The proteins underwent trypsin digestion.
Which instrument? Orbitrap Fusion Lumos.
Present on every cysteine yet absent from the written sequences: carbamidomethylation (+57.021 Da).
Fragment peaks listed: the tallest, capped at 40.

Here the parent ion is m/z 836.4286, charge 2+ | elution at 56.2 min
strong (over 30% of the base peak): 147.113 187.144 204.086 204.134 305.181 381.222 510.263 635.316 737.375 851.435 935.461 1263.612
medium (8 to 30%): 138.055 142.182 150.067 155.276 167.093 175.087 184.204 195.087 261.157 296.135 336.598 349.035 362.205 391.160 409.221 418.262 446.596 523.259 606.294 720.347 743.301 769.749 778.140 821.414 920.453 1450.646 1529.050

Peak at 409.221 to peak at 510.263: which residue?
Gap of 101.042 observed, consistent with residue mass 101.048 for threonine (T).

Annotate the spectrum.
147.113 is y1 +K | 204.134 is y2 +G | 305.181 is y3 +T | 418.262 is y4 +I | 635.316 is y6 +GC | 821.414 is y8 +SV | 935.461 is y9 +N | 1263.612 is y12 +TNI | 409.221 is b4 | 510.263 is b5 +T | 851.435 is b8 +NIN | 720.347 is y14-H2O^2 | 606.294 is b6-H2O | 920.453 is b9-H2O | 187.144 is a2 | 381.222 is a4 | 167.093 is internal GH-CO | 195.087 is internal GH | 296.135 is internal GHT

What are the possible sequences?
TLGHTNINSVGCITGK
Confidence: high

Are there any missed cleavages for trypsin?
The peptide contains none.